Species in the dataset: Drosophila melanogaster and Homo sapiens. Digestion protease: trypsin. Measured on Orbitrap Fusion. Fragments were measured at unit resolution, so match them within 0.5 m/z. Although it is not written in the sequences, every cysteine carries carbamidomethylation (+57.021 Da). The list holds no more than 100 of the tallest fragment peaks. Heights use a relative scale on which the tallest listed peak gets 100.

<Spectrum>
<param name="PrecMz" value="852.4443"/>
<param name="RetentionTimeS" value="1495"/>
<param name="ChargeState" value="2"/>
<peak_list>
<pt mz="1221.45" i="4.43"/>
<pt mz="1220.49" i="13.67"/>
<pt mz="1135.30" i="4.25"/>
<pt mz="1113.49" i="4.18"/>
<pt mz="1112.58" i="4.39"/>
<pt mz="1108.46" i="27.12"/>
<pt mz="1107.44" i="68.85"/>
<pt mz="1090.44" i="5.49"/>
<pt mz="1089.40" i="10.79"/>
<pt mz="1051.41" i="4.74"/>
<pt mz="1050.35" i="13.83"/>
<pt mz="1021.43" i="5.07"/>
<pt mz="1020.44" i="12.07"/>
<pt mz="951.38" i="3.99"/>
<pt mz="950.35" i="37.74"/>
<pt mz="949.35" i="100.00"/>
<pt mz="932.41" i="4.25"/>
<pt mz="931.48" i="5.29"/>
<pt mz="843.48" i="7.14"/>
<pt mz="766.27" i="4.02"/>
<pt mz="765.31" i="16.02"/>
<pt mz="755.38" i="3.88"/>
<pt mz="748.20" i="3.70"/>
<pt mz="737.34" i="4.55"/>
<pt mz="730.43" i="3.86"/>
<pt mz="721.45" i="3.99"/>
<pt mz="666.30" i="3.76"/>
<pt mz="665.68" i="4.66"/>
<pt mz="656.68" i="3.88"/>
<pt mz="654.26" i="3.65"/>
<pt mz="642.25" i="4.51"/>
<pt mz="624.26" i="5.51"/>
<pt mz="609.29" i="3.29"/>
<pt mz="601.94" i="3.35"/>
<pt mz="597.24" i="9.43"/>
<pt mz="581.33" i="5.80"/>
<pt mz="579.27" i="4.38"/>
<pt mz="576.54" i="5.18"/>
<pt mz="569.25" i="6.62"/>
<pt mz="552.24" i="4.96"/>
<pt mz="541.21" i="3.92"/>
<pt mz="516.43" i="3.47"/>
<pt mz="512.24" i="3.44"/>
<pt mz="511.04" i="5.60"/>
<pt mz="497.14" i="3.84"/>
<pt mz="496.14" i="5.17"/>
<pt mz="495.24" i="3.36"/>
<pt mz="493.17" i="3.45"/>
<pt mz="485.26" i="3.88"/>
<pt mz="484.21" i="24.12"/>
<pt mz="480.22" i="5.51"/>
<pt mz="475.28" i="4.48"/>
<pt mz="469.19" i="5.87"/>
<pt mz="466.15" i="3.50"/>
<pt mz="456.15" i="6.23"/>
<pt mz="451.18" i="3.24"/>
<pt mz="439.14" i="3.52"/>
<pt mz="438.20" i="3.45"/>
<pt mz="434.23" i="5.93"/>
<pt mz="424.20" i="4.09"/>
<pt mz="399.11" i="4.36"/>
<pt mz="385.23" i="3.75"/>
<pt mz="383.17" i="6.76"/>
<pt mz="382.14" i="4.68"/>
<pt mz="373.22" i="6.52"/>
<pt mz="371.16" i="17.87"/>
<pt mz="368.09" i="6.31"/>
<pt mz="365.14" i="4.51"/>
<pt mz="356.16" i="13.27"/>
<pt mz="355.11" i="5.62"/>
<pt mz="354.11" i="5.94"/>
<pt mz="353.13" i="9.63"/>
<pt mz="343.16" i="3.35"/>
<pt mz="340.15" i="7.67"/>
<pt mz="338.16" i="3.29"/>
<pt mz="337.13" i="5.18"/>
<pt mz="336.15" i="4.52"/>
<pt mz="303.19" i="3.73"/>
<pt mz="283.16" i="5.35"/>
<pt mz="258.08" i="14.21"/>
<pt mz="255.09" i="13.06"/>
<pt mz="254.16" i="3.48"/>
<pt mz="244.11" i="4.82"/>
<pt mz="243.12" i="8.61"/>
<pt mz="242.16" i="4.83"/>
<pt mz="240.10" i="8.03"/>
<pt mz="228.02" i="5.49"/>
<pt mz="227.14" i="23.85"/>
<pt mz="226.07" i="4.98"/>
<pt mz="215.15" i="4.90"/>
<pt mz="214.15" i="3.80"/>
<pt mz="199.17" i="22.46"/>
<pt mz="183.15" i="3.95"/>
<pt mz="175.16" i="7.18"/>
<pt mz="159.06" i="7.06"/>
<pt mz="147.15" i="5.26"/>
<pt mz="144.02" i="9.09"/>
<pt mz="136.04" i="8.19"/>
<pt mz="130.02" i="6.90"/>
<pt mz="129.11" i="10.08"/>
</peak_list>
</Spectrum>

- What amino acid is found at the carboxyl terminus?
  Arginine, symbol R.

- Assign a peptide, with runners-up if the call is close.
  IIEQLGTPSPSFMQR [firm, 99%]

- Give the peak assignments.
  175.16 y(1), 199.17 a(2), 227.14 b(2), 303.19 y(2), 356.16 b(3), 434.23 y(3), 456.15 a(4), 466.15 b(4)-H2O, 484.21 b(4), 485.26 b(4) isotope, 569.25 a(5), 579.27 b(5)-H2O, 581.33 y(4), 597.24 b(5), 654.26 b(6), 737.34 b(7)-H2O, 755.38 b(7), 765.31 y(6), 766.27 y(6) isotope, 949.35 y(8), 950.35 y(8) isotope, 1050.35 y(9), 1051.41 y(9) isotope, 1089.40 y(10)-H2O, 1107.44 y(10), 1108.46 y(10) isotope, 1220.49 y(11), 1221.45 y(11) isotope

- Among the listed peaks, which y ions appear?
  y1, y2, y3, y4, y6, y8, y9, y10 and y11.

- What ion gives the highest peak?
  Ion y(8) is the peak at m/z 949.35: the last 8 residues (PSPSFMQR), charge 1+.

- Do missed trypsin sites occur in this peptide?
  Count: 0.